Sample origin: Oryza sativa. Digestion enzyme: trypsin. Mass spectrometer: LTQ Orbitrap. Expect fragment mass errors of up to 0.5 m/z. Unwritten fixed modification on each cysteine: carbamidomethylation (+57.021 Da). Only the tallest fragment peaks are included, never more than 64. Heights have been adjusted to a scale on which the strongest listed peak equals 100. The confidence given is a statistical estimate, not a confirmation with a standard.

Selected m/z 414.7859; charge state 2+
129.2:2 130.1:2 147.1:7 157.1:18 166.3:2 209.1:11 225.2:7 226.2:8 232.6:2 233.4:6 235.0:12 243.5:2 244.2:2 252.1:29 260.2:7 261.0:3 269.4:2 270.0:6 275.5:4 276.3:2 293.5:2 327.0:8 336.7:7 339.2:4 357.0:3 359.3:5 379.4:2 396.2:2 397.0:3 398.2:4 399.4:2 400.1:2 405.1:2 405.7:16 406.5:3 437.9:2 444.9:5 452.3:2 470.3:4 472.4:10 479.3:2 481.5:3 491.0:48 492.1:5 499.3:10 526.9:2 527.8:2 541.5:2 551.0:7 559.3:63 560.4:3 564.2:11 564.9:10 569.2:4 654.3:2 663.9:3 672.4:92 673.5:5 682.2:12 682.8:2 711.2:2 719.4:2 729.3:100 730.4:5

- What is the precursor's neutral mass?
  It is 827.557 Da, since (m/z − 1.00728) × 2 gives that value.

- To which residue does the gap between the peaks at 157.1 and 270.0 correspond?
  The gap equals 112.9 and corresponds to leucine or isoleucine (L/I), which has a residue mass of 113.1.

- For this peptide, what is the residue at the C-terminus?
  K, lysine.

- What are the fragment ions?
  - 147.1: y1 +K
- 260.2: y2 +L
- 359.3: y3 +V
- 472.4: y4 +L
- 559.3: y5 +S
- 672.4: y6 +L
- 729.3: y7 +G
- 157.1: b2 +VG
- 270.0: b3 +L
- 357.0: b4 +S
- 470.3: b5 +L
- 569.2: b6 +V
- 682.2: b7 +L
- 130.1: y1-NH3
- 252.1: b3-H2O
- 339.2: b4-H2O
- 405.7: precursor-H2O++
- 560.4: y5 iso1
- 673.5: y6 iso1
- 730.4: y7 iso1

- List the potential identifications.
  VGLSLVLK
ID confidence: 99%

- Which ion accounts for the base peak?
  Peak m/z 729.3 -> y7: the last 7 residues (GLSLVLK), charge 1+.